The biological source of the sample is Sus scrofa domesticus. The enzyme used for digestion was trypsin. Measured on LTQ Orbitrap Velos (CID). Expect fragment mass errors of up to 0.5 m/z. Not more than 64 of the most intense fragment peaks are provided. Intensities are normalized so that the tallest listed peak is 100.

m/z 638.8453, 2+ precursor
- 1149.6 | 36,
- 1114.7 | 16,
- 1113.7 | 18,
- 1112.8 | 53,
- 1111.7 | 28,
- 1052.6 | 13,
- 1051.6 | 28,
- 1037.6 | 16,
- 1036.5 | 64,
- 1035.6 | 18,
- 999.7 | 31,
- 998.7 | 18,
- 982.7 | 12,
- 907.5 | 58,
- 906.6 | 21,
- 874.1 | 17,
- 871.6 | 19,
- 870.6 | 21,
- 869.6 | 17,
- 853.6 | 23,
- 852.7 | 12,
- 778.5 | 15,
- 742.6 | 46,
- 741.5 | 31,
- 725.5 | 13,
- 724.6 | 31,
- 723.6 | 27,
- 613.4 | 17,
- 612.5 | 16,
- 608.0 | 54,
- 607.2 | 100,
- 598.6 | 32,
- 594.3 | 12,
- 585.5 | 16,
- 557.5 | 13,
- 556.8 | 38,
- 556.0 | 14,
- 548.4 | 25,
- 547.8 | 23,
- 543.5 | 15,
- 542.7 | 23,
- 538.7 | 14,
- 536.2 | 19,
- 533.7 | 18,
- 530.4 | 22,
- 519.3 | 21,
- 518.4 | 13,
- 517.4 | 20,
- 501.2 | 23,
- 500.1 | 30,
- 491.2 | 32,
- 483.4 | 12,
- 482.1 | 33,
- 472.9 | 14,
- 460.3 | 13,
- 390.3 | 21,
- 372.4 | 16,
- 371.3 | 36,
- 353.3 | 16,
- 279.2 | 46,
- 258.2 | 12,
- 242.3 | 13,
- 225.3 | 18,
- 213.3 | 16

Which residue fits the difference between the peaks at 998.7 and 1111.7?
Subtraction gives 113.0, which matches the residue mass of leucine or isoleucine (L/I) (113.1).

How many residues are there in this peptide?
Length: 10 residues.

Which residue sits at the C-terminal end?
M, that is, methionine.

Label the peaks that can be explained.
225.3 is b2-NH3+, 242.3 is b2+, 279.2 is y2+, 353.3 is b3-H2O+, 371.3 is b3+, 536.2 is y4+, 741.5 is b6+, 869.6 is b7+, 906.6 is y7+, 998.7 is b8+, 1035.6 is y8+, 1111.7 is b9+

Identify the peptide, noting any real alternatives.
KLEEKIQELM[+15.9949] (confidence 99%)